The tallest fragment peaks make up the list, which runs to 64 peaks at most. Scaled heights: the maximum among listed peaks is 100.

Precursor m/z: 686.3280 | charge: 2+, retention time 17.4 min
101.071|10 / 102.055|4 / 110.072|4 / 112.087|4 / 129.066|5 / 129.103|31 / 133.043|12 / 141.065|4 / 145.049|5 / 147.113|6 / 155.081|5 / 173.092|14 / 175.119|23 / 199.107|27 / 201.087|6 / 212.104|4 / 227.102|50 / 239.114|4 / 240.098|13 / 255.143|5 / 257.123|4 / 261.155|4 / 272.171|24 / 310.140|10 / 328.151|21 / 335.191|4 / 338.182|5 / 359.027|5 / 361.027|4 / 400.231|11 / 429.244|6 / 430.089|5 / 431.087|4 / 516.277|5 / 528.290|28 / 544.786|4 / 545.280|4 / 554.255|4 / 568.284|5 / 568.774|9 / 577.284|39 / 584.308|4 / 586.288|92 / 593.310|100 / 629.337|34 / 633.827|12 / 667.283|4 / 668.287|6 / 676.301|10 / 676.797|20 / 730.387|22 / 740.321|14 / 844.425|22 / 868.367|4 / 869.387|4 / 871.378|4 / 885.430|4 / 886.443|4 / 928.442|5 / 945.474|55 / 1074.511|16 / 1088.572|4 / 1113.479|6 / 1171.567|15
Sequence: EAPETNTTGAQPR
Estimated confidence: very strong, 99%
Formula: C55H90N18O23 | Theoretical neutral mass: 1370.6426 Da | Share of listed intensity explained: 61% | Cleavages seen: 10 of 12 | From protein: Transmembrane emp24 domain-containing protein (GL50803_0015204, A8BMA0) | Species: Giardia intestinalis | Measured neutral mass: 1370.641 Da | Order not fixed by the main ion series: E1-A2, G9-A10
Annotation: imm Q (101.071) | a1 (102.055) | imm R-NH3 (112.087) | internal GA (129.066) | a2 (173.092) | y1 (175.119) | internal PE-CO (199.107) | b2 (201.087) | internal PE (227.102) | y2-NH3 (255.143) | internal GAQ (257.123) | y2 (272.171) | internal PET-H2O (310.140) | internal PET (328.151) | y3 (400.231) | y5 (528.290) | y11-H2O++ (577.284) | y11++ (586.288) | y6 (629.337) | y7 (730.387) | y8 (844.425) | y9-NH3 (928.442) | y9 (945.474) | y10 (1074.511) | y11 (1171.567)

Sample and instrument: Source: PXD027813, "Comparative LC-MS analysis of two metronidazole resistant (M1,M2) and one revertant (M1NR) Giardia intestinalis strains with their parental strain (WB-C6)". Taxonomy: Giardia lamblia ATCC 50803. The sample: material: trophozoite cells; medium: TYI-S-33; strain: WB-C6; genotype: parental, metronidazole sensitive. Enzymatic digestion was performed using trypsin. Which instrument and fragmentation? Q Exactive Plus and HCD.